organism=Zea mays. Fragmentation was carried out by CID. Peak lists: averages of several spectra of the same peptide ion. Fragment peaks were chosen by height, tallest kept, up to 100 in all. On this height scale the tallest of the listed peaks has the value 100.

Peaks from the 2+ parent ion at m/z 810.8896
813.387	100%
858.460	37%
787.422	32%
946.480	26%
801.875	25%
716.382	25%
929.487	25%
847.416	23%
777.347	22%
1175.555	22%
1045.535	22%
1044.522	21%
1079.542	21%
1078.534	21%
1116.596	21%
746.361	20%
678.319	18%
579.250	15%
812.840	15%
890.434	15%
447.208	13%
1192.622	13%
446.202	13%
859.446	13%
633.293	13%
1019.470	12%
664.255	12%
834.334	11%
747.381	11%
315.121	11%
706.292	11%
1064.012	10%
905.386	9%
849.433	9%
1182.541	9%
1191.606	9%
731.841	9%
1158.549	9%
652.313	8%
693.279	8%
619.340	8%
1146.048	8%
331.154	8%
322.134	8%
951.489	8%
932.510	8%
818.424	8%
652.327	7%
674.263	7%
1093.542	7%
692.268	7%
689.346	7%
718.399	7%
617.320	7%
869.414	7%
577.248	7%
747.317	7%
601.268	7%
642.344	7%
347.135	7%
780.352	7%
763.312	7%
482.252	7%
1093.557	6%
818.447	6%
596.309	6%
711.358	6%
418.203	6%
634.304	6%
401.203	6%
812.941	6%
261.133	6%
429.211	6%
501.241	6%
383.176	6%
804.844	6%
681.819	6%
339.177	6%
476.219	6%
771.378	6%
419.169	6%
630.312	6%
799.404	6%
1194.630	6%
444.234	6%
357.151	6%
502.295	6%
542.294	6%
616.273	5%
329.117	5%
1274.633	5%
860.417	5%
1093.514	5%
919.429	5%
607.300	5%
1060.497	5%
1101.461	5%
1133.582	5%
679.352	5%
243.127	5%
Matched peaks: 858.460 is y8+, 787.422 is y7+, 801.875 is precursor-H2O++, 716.382 is y6+, 929.487 is y9+, 1175.555 is y11+, 1045.535 is y10+ iso1, 1044.522 is y10+, 446.202 is b5+, 834.334 is b9+, 905.386 is b10+, 731.841 is y14++, 1158.549 is y11-NH3+, 674.263 is b7-H2O+, 692.268 is b7+, 617.320 is y5+, 577.248 is b6+, 347.135 is b4+, 763.312 is b8+, 418.203 is a5+, 419.169 is MGVM internal, 502.295 is y4+, 329.117 is b4-H2O+, 1274.633 is y12+, 1101.461 is b12-H2O+
First choice: ASMGVMDAAAVDEVVR - 99%
Formula: C66H113N19O24S2; Calculated monoisotopic mass: 1619.7647 Da; Bond coverage: 10 of 15; Stretches of unproven order: A1-S2, M3-G4, E13-R16